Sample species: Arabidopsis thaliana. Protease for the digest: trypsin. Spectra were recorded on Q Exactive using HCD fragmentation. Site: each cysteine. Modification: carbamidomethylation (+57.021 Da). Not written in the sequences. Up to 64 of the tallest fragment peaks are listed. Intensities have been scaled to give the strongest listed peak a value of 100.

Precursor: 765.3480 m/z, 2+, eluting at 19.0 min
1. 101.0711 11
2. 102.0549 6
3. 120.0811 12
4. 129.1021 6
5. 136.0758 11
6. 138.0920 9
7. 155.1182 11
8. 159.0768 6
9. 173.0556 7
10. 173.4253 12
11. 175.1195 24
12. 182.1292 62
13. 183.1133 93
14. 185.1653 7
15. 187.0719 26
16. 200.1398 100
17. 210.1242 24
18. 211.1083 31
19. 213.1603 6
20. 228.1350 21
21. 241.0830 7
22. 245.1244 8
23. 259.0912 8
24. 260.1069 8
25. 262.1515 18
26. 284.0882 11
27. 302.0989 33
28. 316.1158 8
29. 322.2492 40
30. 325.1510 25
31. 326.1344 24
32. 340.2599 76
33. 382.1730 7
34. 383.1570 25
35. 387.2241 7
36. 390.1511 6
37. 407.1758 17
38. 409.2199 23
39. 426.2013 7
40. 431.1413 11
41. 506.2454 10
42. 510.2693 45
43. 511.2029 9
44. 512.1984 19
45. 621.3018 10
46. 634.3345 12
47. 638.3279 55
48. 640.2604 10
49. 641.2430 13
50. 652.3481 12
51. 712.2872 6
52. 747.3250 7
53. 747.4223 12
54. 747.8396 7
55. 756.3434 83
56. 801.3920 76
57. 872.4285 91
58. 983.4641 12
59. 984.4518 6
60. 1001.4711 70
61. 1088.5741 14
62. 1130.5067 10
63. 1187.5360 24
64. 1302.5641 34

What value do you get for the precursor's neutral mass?
1528.681 Da, calculated as (m/z − 1.00728) × 2.

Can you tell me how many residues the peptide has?
Number of residues: 13.

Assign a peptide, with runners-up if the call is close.
QVDGEEAYQTFSR, probability 0.99

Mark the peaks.
101.0711: a1 | 102.0549: immonium E | 120.0811: immonium F | 136.0758: immonium Y | 159.0768: internal-GE-CO | 173.0556: internal-DG | 175.1195: y1 | 187.0719: internal-GE | 200.1398: a2 | 210.1242: b2-H2O | 211.1083: b2-NH3 | 228.1350: b2 | 241.0830: internal-EE-H2O | 245.1244: y2-NH3 | 259.0912: internal-EE | 262.1515: y2 | 284.0882: internal-DGE-H2O | 302.0989: internal-DGE | 316.1158: internal-GEE | 325.1510: b3-H2O | 326.1344: b3-NH3 | 382.1730: b4-H2O | 383.1570: b4-NH3 | 409.2199: y3 | 431.1413: internal-DGEE | 510.2693: y4 | 512.1984: b5-NH3 | 621.3018: y5-NH3 | 638.3279: y5 | 640.2604: b6-H2O | 641.2430: b6-NH3 | 712.2872: b7-NH3 | 756.3434: prec-H2O^2+ | 801.3920: y6 | 872.4285: y7 | 983.4641: y8-H2O | 984.4518: y8-NH3 | 1001.4711: y8 | 1130.5067: y9 | 1187.5360: y10 | 1302.5641: y11

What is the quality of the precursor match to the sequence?
m/z calculated: 765.3470. Resulting error: +1.3 ppm.

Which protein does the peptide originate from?
Elongation factor 2 (LOS1, Q9ASR1), residues 168 to 180.

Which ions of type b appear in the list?
b2.